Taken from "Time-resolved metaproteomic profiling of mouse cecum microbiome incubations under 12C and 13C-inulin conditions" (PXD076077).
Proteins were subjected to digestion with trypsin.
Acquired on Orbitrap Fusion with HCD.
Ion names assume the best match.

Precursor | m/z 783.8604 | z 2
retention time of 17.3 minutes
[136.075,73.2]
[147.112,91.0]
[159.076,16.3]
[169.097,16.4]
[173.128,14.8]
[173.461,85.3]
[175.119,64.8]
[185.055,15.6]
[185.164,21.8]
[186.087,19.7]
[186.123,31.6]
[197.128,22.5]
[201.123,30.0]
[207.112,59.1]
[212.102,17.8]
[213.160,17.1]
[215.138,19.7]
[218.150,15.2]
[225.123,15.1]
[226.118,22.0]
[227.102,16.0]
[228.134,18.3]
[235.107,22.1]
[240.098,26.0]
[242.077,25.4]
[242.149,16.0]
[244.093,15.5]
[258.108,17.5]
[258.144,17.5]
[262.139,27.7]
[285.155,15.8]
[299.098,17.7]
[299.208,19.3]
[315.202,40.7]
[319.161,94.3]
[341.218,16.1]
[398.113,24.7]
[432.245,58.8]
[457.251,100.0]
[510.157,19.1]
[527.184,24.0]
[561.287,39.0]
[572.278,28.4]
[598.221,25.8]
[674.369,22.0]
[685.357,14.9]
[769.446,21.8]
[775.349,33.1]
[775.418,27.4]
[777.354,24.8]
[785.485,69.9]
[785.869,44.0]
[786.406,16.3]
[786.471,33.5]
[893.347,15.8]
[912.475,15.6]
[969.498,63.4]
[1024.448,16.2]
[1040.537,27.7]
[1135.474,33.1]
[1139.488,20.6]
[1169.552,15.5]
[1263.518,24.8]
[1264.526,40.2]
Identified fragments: y3 (319.161), y1 (147.112), y9 (969.498), y4 (432.245), y5 (561.287), precursor-NH3 2+ (775.349), b12 (1135.474), y2 (262.139), y10 (1040.537), y7 (775.418), b7 (598.221), b3 (242.077), b6 (527.184), y6 (674.369), b6-NH3 (510.157), b4 (299.098), b10 (893.347), b2 (185.055), y8 (912.475)
Assignment: SN[Ammonia-loss]GGNNAGHTIEIGDK
Estimated probability: 0.70
Precursor neutral mass: 1565.706 Da